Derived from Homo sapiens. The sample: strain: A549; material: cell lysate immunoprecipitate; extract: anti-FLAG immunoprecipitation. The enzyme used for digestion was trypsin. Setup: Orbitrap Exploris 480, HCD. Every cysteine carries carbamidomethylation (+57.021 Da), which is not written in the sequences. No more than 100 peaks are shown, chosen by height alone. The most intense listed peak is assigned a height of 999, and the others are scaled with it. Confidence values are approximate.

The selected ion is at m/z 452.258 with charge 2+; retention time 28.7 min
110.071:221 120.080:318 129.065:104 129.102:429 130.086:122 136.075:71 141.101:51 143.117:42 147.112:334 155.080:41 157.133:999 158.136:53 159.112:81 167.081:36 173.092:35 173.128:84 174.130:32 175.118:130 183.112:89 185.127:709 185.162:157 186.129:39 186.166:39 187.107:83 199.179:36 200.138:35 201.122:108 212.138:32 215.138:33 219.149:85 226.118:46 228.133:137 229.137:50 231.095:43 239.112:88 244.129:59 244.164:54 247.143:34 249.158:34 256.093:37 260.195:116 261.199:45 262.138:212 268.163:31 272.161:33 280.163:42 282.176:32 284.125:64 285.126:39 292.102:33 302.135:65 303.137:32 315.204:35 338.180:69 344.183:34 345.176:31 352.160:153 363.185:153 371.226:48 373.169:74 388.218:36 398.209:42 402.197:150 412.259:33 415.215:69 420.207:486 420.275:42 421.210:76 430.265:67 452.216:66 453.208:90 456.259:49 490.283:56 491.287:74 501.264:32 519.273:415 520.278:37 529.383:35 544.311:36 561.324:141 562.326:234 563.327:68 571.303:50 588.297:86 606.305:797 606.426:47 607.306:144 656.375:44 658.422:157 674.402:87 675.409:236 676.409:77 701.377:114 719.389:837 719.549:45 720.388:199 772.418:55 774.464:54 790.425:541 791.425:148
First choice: LALSVGTDK (very strong, 99%)
Chemical formula: C39H70N10O14 | Cleavages seen: 8 of 8 | Protein match: p21-activated protein kinase-interacting protein 1 (PAK1IP1, Q9NWT1) | Position in protein: 137-145 | Measured neutral mass: 902.501 Da
Annotation: 147.11 (y1 +K) | 262.14 (y2 +D) | 363.19 (y3 +T) | 420.21 (y4 +G) | 519.27 (y5 +V) | 606.31 (y6 +S) | 719.39 (y7 +L) | 790.43 (y8 +A) | 185.13 (b2 +LA) | 129.10 (y1-H2O) | 130.09 (y1-NH3) | 244.13 (y2-H2O) | 345.18 (y3-H2O) | 402.20 (y4-H2O) | 501.26 (y5-H2O) | 588.30 (y6-H2O) | 701.38 (y7-H2O) | 772.42 (y8-H2O) | 157.13 (a2) | 159.11 (int(SV-CO)) | 173.13 (int(LS-CO)) | 183.11 (int(LS-H2O)) | 187.11 (int(SV)) | 201.12 (int(LS)) | 272.16 (int(ALS)) | 371.23 (int(ALSV)) | 373.17 (int(VGTD)) | 158.14 (a2 isotope) | 186.13 (b2 isotope) | 421.21 (y4 isotope) | 520.28 (y5 isotope) | 607.31 (y6 isotope) | 720.39 (y7 isotope) | 791.43 (y8 isotope)